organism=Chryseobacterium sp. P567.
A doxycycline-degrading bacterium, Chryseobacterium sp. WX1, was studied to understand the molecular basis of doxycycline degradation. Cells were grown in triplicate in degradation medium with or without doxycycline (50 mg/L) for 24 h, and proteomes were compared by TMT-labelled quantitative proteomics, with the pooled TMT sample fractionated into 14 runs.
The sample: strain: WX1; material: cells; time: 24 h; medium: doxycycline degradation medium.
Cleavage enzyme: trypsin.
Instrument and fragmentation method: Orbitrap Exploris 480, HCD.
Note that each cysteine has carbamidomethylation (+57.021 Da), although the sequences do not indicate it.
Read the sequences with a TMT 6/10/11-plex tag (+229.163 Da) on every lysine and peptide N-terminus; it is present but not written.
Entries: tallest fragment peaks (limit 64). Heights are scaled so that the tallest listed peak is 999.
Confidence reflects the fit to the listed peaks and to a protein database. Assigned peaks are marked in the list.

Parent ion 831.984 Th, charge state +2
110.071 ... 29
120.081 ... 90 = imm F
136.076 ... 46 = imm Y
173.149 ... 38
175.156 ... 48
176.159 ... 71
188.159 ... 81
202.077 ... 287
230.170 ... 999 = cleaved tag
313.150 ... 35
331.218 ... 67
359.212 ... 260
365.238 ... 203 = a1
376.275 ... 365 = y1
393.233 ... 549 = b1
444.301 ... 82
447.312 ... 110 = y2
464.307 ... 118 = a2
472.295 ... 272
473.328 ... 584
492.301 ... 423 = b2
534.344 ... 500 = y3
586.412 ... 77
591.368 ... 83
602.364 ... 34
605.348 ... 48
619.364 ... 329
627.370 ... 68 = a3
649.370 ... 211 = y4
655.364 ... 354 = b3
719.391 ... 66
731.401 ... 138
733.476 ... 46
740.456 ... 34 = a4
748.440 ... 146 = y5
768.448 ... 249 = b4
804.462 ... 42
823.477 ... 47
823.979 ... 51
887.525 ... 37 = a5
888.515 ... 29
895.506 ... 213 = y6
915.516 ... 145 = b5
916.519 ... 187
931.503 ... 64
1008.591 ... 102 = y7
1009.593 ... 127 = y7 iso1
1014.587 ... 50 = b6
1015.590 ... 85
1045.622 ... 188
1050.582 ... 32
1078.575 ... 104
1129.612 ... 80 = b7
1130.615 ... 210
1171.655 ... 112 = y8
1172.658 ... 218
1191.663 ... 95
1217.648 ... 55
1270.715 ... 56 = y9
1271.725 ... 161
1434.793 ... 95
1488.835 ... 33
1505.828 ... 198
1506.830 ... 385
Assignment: YVYLFVDSAK
ID confidence: fairly high
Elemental formula: C75[13C]8H125N13[15N]2O20 | Monoisotopic mass: 1661.9434 Da | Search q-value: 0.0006 | Observed mass: 1661.953 Da | Order not fixed by the main ion series: none